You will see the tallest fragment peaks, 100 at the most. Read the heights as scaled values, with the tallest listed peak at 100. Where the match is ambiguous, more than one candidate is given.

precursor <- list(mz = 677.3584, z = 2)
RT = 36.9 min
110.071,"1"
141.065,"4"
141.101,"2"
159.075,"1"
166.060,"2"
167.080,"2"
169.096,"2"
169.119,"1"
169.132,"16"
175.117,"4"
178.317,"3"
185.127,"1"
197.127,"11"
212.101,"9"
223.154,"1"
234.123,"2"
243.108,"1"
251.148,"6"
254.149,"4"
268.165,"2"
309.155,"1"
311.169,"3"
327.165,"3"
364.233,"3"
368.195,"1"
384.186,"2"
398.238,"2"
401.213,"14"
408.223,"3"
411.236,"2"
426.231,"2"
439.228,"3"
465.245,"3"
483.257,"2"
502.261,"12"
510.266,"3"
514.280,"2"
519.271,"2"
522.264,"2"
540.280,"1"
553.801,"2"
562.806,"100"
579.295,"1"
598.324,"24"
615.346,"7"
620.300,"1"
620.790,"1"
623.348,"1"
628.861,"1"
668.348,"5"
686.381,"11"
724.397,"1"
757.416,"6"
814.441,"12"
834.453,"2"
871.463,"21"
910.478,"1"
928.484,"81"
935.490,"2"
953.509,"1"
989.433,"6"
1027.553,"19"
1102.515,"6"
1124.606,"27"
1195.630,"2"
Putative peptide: GTAPVGGGAALTPER
How sure: 0.99
Precursor mass error: -1.9 ppm; Matched intensity: 89%; Bond coverage: 12 of 14; Neutral mass: 1352.702 Da
Peaks accounted for: 141.065: b2-18 | 141.101: int(AP-28) | 159.075: b2 | 169.096: int(AP) | 169.132: int(PV-28) | 175.117: y1 | 185.127: int(AL) | 197.127: int(PV) | 212.101: b3-18 | 243.108: int(GGGA) | 254.149: int(PVG) | 268.165: int(APV) | 309.155: b4-18 | 311.169: int(PVGG) | 327.165: b4 | 368.195: int(PVGGG) | 384.186: y3-17 | 398.238: a5 | 401.213: y3 | 408.223: b5-18 | 426.231: b5 | 439.228: int(PVGGGA) | 465.245: b6-18 | 483.257: b6 | 502.261: y4 | 514.280: y11^2 | 522.264: b7-18 | 540.280: b7 | 553.801: y12-18^2 | 562.806: y12^2 | 579.295: b8-18 | 598.324: y13^2 | 615.346: y5 | 686.381: y6 | 757.416: y7 | 814.441: y8 | 834.453: b11-18 | 871.463: y9 | 910.478: y10-18 | 928.484: y10 | 935.490: b12-18 | 953.509: b12 | 1027.553: y11 | 1124.606: y12 | 1195.630: y13

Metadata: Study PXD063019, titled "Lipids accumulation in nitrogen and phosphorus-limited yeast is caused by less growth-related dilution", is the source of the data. Organisms in this study: Yarrowia lipolytica and Rhodotorula toruloides. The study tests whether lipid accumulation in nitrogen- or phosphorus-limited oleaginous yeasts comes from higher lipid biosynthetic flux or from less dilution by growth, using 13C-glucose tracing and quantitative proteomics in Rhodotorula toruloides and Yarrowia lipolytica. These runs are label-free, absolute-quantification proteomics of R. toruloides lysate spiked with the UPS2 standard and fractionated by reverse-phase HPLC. Conditions of this sample: strain: IFO0880; material: cells; method: label-free data-dependent acquisition, Orbitrap Fusion Lumos. Cleaved with trypsin. MS/MS fragmentation: HCD.